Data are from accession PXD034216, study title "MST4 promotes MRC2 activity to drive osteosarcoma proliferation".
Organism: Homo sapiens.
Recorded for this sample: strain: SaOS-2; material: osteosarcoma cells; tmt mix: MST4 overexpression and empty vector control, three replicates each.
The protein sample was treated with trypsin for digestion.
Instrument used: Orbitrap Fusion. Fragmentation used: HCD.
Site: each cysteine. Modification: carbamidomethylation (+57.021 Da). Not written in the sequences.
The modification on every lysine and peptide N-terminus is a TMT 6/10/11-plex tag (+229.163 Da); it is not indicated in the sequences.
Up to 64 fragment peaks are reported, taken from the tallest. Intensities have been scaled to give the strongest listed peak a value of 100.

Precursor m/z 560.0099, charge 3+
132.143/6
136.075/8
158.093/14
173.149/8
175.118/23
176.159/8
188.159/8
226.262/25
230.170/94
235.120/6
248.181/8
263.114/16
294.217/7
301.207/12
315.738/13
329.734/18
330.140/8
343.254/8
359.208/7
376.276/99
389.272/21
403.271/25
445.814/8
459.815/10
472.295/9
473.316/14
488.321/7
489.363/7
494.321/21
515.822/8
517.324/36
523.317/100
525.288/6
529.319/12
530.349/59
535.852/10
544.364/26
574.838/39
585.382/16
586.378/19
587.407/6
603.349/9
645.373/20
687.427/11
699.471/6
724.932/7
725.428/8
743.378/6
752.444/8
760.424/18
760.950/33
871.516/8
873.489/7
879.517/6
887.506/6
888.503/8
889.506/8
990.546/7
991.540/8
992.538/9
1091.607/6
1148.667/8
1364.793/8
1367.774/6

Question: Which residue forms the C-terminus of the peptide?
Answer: The residue is lysine (K).

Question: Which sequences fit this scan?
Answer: KAFLDN[+0.9840]GPK [almost certain, 99%]

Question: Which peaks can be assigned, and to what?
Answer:
| m/z | ion |
|---|---|
| 376.28 | y(1) |
| 230.17 | tag ion |
| 530.35 | y(3) |
| 574.84 | b(6)^2 |
| 517.32 | b(5)^2 |
| 403.27 | b(3)^2 |
| 645.37 | y(4) |
| 329.73 | b(2)^2 |
| 459.82 | b(4)^2 |
| 603.35 | b(7)^2 |
| 1148.67 | b(6) |
| 294.22 | b(1)^2 |
| 873.49 | y(6) |
| 743.38 | y(5)-17 |

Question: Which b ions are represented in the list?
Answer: b1, b2, b3, b4, b5, b6 and b7.